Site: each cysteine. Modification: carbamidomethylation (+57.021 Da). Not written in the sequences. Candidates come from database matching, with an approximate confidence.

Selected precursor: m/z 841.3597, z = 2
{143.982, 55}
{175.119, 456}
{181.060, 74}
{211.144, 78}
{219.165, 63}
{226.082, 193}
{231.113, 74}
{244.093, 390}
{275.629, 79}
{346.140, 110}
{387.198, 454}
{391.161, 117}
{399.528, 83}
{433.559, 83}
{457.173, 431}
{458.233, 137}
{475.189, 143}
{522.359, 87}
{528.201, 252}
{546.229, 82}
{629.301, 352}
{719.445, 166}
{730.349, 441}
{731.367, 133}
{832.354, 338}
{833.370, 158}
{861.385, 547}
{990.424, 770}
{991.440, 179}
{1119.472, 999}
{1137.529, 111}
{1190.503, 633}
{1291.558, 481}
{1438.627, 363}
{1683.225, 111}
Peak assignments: 175.119 is y1 +R, 387.198 is y3 +PD, 458.233 is y4 +A, 629.301 is y6 +GN, 730.349 is y7 +T, 861.385 is y8 +M, 990.424 is y9 +E, 1119.472 is y10 +E, 1190.503 is y11 +A, 1291.558 is y12 +T, 1438.627 is y13 +F, 244.093 is b2 +QD, 391.161 is b3 +F, 226.082 is b2-H2O, 832.354 is precursor-H2O²⁺
Suggested sequence: QDFTAEEMTGNAPDR
Chance of being right: 99%
PTMs: none
Elemental formula: C68H104N20O28S
Monoisotopic mass: 1680.7050 Da
Organism: Bdellovibrio bacteriovorus
Neutral mass: 1680.705 Da

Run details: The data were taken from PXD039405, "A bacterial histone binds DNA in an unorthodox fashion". Sample conditions: organism: Bdellovibrio bacteriovorus; material: cells; extract: whole cell extract; method: Q Exactive, HCD, 120 min gradient. Digest: trypsin. The fragmentation method was HCD.